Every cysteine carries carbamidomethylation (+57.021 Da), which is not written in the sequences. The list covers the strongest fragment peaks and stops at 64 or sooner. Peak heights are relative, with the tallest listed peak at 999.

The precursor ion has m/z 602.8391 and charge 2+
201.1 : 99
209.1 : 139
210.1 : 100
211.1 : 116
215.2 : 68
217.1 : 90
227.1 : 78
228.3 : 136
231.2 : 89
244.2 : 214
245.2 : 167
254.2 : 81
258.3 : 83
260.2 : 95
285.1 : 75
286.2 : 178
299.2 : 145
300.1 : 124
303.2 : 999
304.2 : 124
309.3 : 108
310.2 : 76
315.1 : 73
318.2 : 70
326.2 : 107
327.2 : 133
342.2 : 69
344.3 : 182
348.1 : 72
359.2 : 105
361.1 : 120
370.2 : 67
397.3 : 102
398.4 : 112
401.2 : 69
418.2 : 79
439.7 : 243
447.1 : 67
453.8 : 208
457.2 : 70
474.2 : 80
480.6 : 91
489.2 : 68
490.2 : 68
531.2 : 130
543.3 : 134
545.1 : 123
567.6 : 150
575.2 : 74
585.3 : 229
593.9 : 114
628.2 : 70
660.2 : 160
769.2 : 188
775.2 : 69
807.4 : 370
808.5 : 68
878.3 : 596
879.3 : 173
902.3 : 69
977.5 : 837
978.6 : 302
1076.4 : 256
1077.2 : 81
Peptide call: KVVAFEIDQR
Probability: 0.99
Formula: C54H89N15O16
Mass error: +2.1 ppm
Share of listed intensity explained: 54%
Protein: Ribosomal RNA small subunit methyltransferase A (rsmA, P37468)
Taxon: Bacillus subtilis
Fragment annotation:
* 211.1 = b2-NH3+
* 228.3 = b2+
* 285.1 = y2-H2O+
* 299.2 = a3+
* 303.2 = y2+
* 309.3 = b3-H2O+
* 327.2 = b3+
* 370.2 = a4+
* 398.4 = b4+
* 401.2 = y3-NH3+
* 418.2 = y3+
* 439.7 = y7++
* 489.2 = y8++
* 531.2 = y4+
* 593.9 = precursor-H2O++
* 660.2 = y5+
* 807.4 = y6+
* 808.5 = y6+ 13C
* 878.3 = y7+
* 879.3 = y7+ 13C
* 977.5 = y8+
* 978.6 = y8+ 13C
* 1076.4 = y9+

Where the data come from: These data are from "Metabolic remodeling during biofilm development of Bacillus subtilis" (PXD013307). The sample was obtained from Bacillus subtilis subsp. subtilis NCIB 3610 = ATCC 6051 = DSM 10. Recorded for this sample: strain: NCIB 3610; material: pellicle biofilm cells; time: 28 h. The digest was prepared with trypsin. Fragmentation = HCD. Fragment tolerance: 0.5 m/z.